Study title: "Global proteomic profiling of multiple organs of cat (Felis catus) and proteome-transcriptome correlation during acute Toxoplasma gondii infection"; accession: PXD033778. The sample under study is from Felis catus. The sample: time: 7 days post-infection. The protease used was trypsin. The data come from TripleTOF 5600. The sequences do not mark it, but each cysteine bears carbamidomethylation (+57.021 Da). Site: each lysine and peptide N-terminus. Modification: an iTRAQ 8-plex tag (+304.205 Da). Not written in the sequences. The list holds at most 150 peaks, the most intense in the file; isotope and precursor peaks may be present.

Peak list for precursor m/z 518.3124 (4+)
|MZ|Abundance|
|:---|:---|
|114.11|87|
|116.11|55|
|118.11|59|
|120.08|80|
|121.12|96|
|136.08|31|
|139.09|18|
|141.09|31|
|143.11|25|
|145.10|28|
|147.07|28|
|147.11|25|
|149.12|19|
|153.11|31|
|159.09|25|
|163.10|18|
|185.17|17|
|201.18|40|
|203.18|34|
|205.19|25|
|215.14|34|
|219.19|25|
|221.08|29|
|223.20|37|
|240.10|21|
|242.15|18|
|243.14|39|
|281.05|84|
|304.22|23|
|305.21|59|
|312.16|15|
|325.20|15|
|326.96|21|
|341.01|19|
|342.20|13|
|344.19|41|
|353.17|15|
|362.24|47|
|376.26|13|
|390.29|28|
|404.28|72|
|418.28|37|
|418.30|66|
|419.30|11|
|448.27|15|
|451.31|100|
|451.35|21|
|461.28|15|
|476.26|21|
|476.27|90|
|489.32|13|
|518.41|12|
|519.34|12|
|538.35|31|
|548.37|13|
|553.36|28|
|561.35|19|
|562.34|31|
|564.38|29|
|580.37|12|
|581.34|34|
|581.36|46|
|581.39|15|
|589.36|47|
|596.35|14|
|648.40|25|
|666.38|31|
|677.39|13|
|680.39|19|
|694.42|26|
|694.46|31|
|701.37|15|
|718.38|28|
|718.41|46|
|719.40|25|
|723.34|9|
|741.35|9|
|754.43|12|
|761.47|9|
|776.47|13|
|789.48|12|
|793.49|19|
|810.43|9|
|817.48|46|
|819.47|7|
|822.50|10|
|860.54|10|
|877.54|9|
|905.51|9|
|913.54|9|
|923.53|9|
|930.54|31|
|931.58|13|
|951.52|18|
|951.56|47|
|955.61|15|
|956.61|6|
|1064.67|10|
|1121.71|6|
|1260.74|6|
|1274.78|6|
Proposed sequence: GNLEVLLFTIQSK [99%]
Modifications: only the fixed ones; Formula: C81[13C]14H160N22[15N]2O26; Explained intensity: 34%; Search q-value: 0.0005
Marked peaks: 451.31 y1, 121.12 reporter ion, 476.27 b2, 114.11 reporter ion, 118.11 reporter ion, 305.21 tag ion, 116.11 reporter ion, 362.24 b1, 589.36 b3, 718.41 b4, 817.48 b5, 562.34 y7-NH3++, 538.35 y2, 930.54 b6, 648.40 y3-H2O, 561.35 a3, 325.20 y3-NH3++, 701.37 b4-NH3, 448.27 a2, 789.48 y11-NH3++, 761.47 y4-H2O, 913.54 b6-NH3